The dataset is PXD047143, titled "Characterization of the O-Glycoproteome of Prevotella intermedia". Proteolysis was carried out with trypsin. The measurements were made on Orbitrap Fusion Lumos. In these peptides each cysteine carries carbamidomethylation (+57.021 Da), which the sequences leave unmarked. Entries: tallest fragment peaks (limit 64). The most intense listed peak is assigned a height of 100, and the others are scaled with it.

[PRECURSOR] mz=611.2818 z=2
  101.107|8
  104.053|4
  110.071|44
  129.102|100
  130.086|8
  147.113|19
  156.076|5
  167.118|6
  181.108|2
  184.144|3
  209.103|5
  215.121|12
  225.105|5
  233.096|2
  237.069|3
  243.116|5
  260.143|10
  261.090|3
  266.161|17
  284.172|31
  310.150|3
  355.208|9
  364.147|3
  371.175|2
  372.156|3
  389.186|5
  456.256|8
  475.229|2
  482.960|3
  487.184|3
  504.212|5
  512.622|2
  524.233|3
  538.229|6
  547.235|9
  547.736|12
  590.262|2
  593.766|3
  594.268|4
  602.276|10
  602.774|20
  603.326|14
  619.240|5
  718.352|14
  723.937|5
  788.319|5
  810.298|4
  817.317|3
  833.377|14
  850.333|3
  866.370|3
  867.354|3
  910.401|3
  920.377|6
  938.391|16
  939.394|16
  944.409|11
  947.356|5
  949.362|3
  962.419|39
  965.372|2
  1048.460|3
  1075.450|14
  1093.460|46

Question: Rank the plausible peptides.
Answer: KMEDDFTAHK
Confidence in the match: near certain, 99%
Could also be: none

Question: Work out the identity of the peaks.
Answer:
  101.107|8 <a1>
  104.053|4 <imm. M>
  110.071|44 <imm. H>
  129.102|100 <y1-H2O>
  130.086|8 <y1-NH3>
  147.113|19 <y1>
  156.076|5 <?>
  167.118|6 <?>
  181.108|2 <internal AH-CO>
  184.144|3 <?>
  209.103|5 <internal AH>
  215.121|12 <?>
  225.105|5 <?>
  233.096|2 <internal ME-CO>
  237.069|3 <?>
  243.116|5 <b2-NH3>
  260.143|10 <b2>
  261.090|3 <internal ME>
  266.161|17 <y2-H2O>
  284.172|31 <y2>
  310.150|3 <internal TAH>
  355.208|9 <y3>
  364.147|3 <internal DFT>
  371.175|2 <b3-H2O>
  372.156|3 <b3-NH3>
  389.186|5 <b3>
  456.256|8 <y4>
  475.229|2 <?>
  482.960|3 <?>
  487.184|3 <b4-NH3>
  504.212|5 <b4>
  512.622|2 <?>
  524.233|3 <?>
  538.229|6 <b9++>
  547.235|9 <y9++>
  547.736|12 <y9++ isotope>
  590.262|2 <?>
  593.766|3 <?>
  594.268|4 <?>
  602.276|10 <precursor-H2O++>
  602.774|20 <precursor-NH3++>
  603.326|14 <y5>
  619.240|5 <b5>
  718.352|14 <y6>
  723.937|5 <?>
  788.319|5 <?>
  810.298|4 <?>
  817.317|3 <?>
  833.377|14 <y7>
  850.333|3 <b7-NH3>
  866.370|3 <?>
  867.354|3 <b7>
  910.401|3 <a8>
  920.377|6 <b8-H2O>
  938.391|16 <b8>
  939.394|16 <b8 isotope>
  944.409|11 <y8-H2O>
  947.356|5 <?>
  949.362|3 <?>
  962.419|39 <y8>
  965.372|2 <?>
  1048.460|3 <?>
  1075.450|14 <b9>
  1093.460|46 <y9>

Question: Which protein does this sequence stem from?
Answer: DNA Pol III Epsilon Chain (PI172_1960, A0AAD1BJZ5), residues 166 to 175 (other genes whose proteins hold it: 11).

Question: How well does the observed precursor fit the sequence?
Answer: Calculated m/z: 611.2821; error: -0.4 ppm.

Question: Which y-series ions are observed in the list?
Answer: y1, y2, y3, y4, y5, y6, y7, y8 and y9.